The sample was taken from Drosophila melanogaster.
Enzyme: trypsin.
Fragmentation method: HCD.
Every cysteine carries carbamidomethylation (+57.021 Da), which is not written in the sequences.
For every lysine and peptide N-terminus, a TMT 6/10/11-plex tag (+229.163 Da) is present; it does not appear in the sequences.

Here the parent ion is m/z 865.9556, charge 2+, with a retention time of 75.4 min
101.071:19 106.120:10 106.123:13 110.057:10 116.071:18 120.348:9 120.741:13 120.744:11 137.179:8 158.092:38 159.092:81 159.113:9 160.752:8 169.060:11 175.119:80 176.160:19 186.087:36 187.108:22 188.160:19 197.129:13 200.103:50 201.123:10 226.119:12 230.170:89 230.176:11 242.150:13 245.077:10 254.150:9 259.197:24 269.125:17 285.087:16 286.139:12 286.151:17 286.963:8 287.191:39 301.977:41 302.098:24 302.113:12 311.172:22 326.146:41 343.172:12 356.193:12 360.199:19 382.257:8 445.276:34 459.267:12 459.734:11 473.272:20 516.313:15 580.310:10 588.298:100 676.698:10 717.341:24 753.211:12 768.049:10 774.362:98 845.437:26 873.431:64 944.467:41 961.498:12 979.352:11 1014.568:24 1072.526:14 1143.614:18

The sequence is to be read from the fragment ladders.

Since the precursor at m/z 865.9556 has charge 2+, its neutral mass is 1729.897 Da.

The y series is read from the C-terminus and starts from water plus a proton (19.018):
y1 175.119: +156.101 = R
y3 360.199: +185.080 = possibly A + N, or G + Q
y4 459.267: +99.068 = V
y(n) 1014.568: +555.301 = an unread stretch
y(n) 1143.614: +129.046 = E
Subtract the last y ion from the whole peptide (MH+): 587.29 = an unread stretch

Starting from a proton (1.007), the b series reads from the N-terminus:
b1 287.191: +286.184 = G with the terminal +229.16
b2 473.272: +186.081 = W
b3 588.298: +115.026 = D
b4 717.341: +129.043 = E
b5 774.362: +57.021 = G
b6 873.431: +99.069 = V
b7 944.467: +71.036 = A
b8 1072.526: +128.059 = Q

Between the cleavages of b 1072.526 and y 459.267, by the precursor mass: 200.12 = possibly L/I + S, or T + V

Sequence with mass gaps: GWDEGVAQ[gap 200.12]V[gap 185.080]R.

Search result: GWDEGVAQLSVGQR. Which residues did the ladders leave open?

Gap 200.12 -> LS (200.116)
Gap 185.080 -> GQ (185.080)
Calculated mass 1729.895 Da; observed 1729.897 Da.

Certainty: almost certain, 99%
Labelled peaks: y1 at 175.12; y3 at 360.20; y4 at 459.27; y10 at 1014.57; y11 at 1143.61; b1 at 287.19; b2 at 473.27; b3 at 588.30; b4 at 717.34; b5 at 774.36; b6 at 873.43; b7 at 944.47; b8 at 1072.53; y1-NH3 at 158.09; y2-NH3 at 286.15; y3-NH3 at 343.17; a1 at 259.20; a2 at 445.28; a6 at 845.44; int. SV-CO at 159.11; int. GQ at 186.09; int. SV at 187.11; int. AQ at 200.10; int. LS at 201.12; int. QL at 242.15; int. DE at 245.08; int. EGV at 286.14; int. DEG at 302.10; int. WD at 302.11; int. GVAQ at 356.19; imm(Q) at 101.07; imm(W) at 159.09; whole tag at 230.17